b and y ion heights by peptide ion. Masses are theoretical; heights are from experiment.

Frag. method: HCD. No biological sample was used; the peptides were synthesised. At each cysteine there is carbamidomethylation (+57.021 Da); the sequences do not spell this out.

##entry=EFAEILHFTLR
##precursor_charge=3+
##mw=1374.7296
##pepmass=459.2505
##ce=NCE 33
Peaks
175.119|22.1 = y1
288.203|4.5 = y2
337.193|66.1 = y5^2
348.155|4.8 = b3
389.251|27.4 = y3
393.735|19.7 = y6^2
450.277|11.1 = y7^2
514.798|8.5 = y8^2
536.319|100.0 = y4
550.317|12.3 = y9^2
673.378|78.4 = y5
786.462|32.0 = y6
899.546|10.6 = y7
1028.589|3.6 = y8
1099.626|1.0 = y9

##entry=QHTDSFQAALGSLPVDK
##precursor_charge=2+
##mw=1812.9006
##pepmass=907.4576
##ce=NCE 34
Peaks
147.113|23.3 = y1
262.140|43.6 = y2
266.125|11.9 = b2
361.208|6.0 = y3
458.201|5.9 = b8^2
458.261|100.0 = y4
571.345|7.5 = y5
715.398|16.3 = y7
828.483|9.0 = y8
844.358|5.2 = b7
1098.615|7.6 = y11
1447.743|8.8 = y14
1548.790|5.6 = y15

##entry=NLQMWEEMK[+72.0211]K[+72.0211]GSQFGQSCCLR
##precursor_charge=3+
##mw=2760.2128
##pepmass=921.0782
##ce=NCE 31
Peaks
175.119|100.0 = y1
228.134|18.7 = b2
288.203|19.1 = y2
356.193|64.4 = b3
412.181|1.7 = y6^2
487.233|61.0 = b4
578.255|5.3 = y9^2
802.355|4.1 = b6
850.398|5.0 = y13^2
941.429|4.8 = b14^2
1203.521|7.9 = y18^2
1262.554|22.9 = b9

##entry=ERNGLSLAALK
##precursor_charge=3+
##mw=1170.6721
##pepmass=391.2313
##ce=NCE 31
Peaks
147.113|54.5 = y1
166.121|0.4 = y3^2
200.601|1.4 = b3^2
201.639|1.1 = y4^2
229.111|6.5 = b4^2
258.181|0.9 = y5^2
260.197|33.3 = y2
285.653|0.5 = b5^2
286.151|4.0 = b2
301.697|1.3 = y6^2
329.169|5.6 = b6^2
331.234|36.7 = y3
358.239|2.7 = y7^2
385.711|1.1 = b7^2
400.194|5.3 = b3
402.271|100.0 = y4
456.749|0.6 = b9^2
457.215|64.4 = b4
513.291|0.8 = b10^2
515.355|31.5 = y5
570.299|36.9 = b5
602.387|85.4 = y6
657.331|28.3 = b6
770.416|6.1 = b7
841.453|1.3 = b8

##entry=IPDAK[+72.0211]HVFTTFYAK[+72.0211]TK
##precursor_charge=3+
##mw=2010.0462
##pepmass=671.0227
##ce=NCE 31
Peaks
147.113|100.0 = y1
211.144|41.2 = b2
248.160|35.3 = y2
299.166|15.6 = b5^2
326.171|22.3 = b3
367.695|33.5 = b6^2
397.208|22.6 = b4
417.229|29.7 = b7^2
448.277|39.1 = y3
490.764|14.6 = b8^2
519.314|58.3 = y4
541.287|4.8 = b9^2
639.342|11.0 = y10^2
665.346|32.6 = b11^2
682.377|59.3 = y5
707.872|10.1 = y11^2
734.383|12.1 = b6
807.930|13.5 = y12^2
829.445|63.1 = y6
833.452|1.6 = b7
843.448|16.5 = y13^2
900.962|20.2 = y14^2
930.493|19.8 = y7
949.488|57.7 = y15^2
980.520|22.5 = b8
1031.541|52.2 = y8
1178.609|58.8 = y9
1277.678|6.0 = y10
1614.853|3.2 = y12

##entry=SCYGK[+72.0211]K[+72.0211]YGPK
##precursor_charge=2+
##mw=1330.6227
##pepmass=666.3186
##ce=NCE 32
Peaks
147.113|43.8 = y1
244.166|18.4 = y2
301.187|54.4 = y3
432.745|2.8 = y6^2
464.250|45.9 = y4
468.155|6.4 = b4
542.787|18.8 = y8^2
622.803|0.6 = y9^2
664.366|38.4 = y5
864.483|19.3 = y6
921.504|100.0 = y7
1084.567|97.5 = y8
1088.472|8.2 = b8

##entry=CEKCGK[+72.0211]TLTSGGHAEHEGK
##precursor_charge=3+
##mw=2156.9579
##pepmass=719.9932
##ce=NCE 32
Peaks
147.113|55.4 = y1
167.092|17.5 = y3^2
204.134|45.1 = y2
333.177|21.9 = y3
335.661|1.6 = y6^2
418.175|1.8 = b3
461.212|31.9 = y9^2
470.236|31.1 = y4
504.728|16.4 = y10^2
555.252|100.0 = y11^2
599.278|27.5 = y5
611.794|56.2 = y12^2
662.318|55.5 = y13^2
676.303|12.8 = b12^2
790.887|79.7 = y15^2
807.374|18.4 = y7
864.396|7.8 = y8
921.417|44.0 = y9
934.950|15.7 = y17^2
936.391|6.3 = b7
1008.449|18.8 = y10
1109.497|33.5 = y11
1150.523|7.6 = b9
1222.581|2.3 = y12
1323.629|10.6 = y13
1351.598|1.0 = b12

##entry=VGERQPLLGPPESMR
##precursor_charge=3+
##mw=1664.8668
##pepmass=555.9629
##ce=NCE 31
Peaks
157.097|100.0 = b2
175.119|54.9 = y1
285.653|3.7 = b5^2
286.140|10.4 = b3
310.147|9.0 = y5^2
334.180|13.7 = b6^2
358.673|30.9 = y6^2
393.191|8.1 = y3
447.264|0.6 = b8^2
475.775|2.0 = b9^2
500.268|1.5 = y9^2
522.234|2.9 = y4
524.301|1.9 = b10^2
570.299|14.3 = b5
572.827|0.2 = b11^2
619.287|35.0 = y5
690.874|0.4 = y12^2
716.340|24.0 = y6
755.396|1.9 = y13^2
773.361|39.0 = y7
780.436|8.5 = b7
886.445|17.3 = y8
893.520|4.2 = b8
950.542|15.9 = b9

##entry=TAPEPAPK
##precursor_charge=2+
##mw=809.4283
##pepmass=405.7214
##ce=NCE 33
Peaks
147.113|37.6 = y1
173.092|100.0 = b2
244.166|8.9 = y2
270.145|4.0 = b3
315.203|27.7 = y3
319.679|13.8 = y6^2
541.298|10.1 = y5
638.351|10.8 = y6

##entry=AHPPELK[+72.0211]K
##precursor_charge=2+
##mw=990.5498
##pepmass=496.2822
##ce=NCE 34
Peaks
147.113|2.1 = y1
209.103|75.1 = b2
306.156|1.4 = b3
343.708|4.7 = y5^2
347.229|6.2 = y2
392.234|20.3 = y6^2
460.313|4.7 = y3
460.764|1.7 = y7^2
532.251|0.2 = b5
589.356|2.9 = y4
645.336|0.5 = b6
686.408|21.2 = y5
783.461|100.0 = y6
845.452|0.6 = b7

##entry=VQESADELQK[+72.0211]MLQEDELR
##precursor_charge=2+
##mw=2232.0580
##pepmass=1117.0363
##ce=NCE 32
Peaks
175.119|56.5 = y1
228.134|78.8 = b2
288.203|24.9 = y2
357.177|24.1 = b3
417.246|33.6 = y3
444.209|5.4 = b4
515.246|13.6 = b5
532.273|36.6 = y4
630.273|32.7 = b6
661.315|60.2 = y5
681.340|1.5 = y10^2
759.316|22.7 = b7
789.374|75.7 = y6
851.404|3.9 = b14^2
872.400|16.4 = b8
902.458|100.0 = y7
973.438|4.6 = b16^2
1000.458|0.5 = b9
1003.473|2.4 = y16^2
1033.498|82.3 = y8
1200.574|13.1 = b10
1233.614|61.1 = y9
1331.615|1.9 = b11
1361.673|58.3 = y10
1474.757|12.2 = y11
1572.757|1.4 = b13
1603.800|12.3 = y12
1718.827|12.5 = y13
1789.864|4.2 = y14
1876.896|6.7 = y15

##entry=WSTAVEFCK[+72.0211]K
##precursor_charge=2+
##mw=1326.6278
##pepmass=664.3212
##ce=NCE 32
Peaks
147.113|100.0 = y1
274.119|45.6 = b2
347.229|77.1 = y2
375.166|12.8 = b3
441.723|10.9 = y6^2
446.203|8.5 = b4
591.268|9.9 = b9^2
882.439|18.6 = y6
953.476|5.2 = y7

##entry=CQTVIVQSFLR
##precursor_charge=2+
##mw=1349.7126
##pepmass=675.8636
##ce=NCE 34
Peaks
175.119|86.9 = y1
288.203|6.4 = y2
289.096|43.5 = b2
390.144|26.5 = b3
435.271|4.4 = y3
489.213|4.4 = b4
522.303|14.2 = y4
650.362|28.0 = y5
749.430|65.0 = y6
862.515|100.0 = y7
961.583|53.0 = y8
1062.631|93.5 = y9
1176.608|18.0 = b10

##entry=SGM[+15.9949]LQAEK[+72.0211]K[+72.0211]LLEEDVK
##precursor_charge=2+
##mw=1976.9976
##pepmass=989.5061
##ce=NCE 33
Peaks
145.061|8.4 = b2
147.113|23.4 = y1
246.181|24.0 = y2
292.096|100.0 = b3
361.208|17.6 = y3
405.180|18.0 = b4
490.251|32.0 = y4
604.276|19.2 = b6
619.293|26.7 = y5
732.377|34.1 = y6
845.461|38.8 = y7
933.435|12.7 = b8
1045.578|30.4 = y8
1245.694|33.3 = y9
1374.736|37.0 = y10
1445.773|68.6 = y11